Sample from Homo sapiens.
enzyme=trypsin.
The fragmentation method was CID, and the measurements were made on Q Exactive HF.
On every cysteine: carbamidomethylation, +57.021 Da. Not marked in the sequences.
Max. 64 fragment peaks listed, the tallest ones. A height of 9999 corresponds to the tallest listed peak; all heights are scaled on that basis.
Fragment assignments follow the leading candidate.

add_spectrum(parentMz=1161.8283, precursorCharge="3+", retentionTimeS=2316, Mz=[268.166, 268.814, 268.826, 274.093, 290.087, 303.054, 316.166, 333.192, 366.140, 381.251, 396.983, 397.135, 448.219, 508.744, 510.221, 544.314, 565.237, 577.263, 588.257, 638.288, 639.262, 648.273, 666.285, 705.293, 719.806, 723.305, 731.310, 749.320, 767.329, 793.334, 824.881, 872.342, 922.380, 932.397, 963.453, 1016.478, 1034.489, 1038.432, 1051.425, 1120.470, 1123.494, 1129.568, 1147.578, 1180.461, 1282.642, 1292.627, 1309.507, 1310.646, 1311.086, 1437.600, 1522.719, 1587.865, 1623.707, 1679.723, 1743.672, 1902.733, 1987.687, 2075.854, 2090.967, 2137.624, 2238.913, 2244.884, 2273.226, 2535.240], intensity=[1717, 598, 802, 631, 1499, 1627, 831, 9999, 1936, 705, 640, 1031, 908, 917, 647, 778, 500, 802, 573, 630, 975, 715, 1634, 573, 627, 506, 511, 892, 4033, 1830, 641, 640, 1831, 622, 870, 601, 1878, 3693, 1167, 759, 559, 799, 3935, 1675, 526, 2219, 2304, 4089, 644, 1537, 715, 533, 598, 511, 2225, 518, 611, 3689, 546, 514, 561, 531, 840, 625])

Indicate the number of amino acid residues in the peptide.
Number of residues: 29.

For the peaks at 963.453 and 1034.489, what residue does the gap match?
The difference is 71.036, which corresponds to alanine (A), residue mass 71.037.

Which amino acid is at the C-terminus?
K, lysine.

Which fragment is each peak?
  333.192 y2
  448.219 y3
  577.263 y4
  793.334 y6
  922.380 y7
  1051.425 y8
  1180.461 y9
  1309.507 y10
  1437.600 y11
  1679.723 y13
  666.285 b6
  767.329 b7
  963.453 b9
  1034.489 b10
  1147.578 b11
  1310.646 b12
  1522.719 b14
  316.166 y2-NH3
  932.397 y15-H3PO4++
  2075.854 y17-H3PO4
  1038.432 y17-H3PO4++
  2238.913 y18-H3PO4
  648.273 b6-H2O
  749.320 b7-H2O
  1016.478 b10-H2O
  508.744 b10-H2O++
  1129.568 b11-H2O
  1292.627 b12-H2O
  638.288 a6
  1282.642 a12
  268.166 int PVA
  381.251 int PVAL
  544.314 int PVALY
  565.237 int PDTNH

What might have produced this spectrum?
#1 TPDTNHTPVALYPDS(+79.97)DLEKEEEESEEDWK [secure, 99%]

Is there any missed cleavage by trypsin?
n = 1; after K19.

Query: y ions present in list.
y2, y3, y4, y6, y7, y8, y9, y10, y11 and y13.

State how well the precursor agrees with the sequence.
The computed m/z is 1161.8260; the error is therefore +2.0 ppm.

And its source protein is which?
NF-kappa-B inhibitor beta (NFKBIB, Q15653), residues 169 to 197.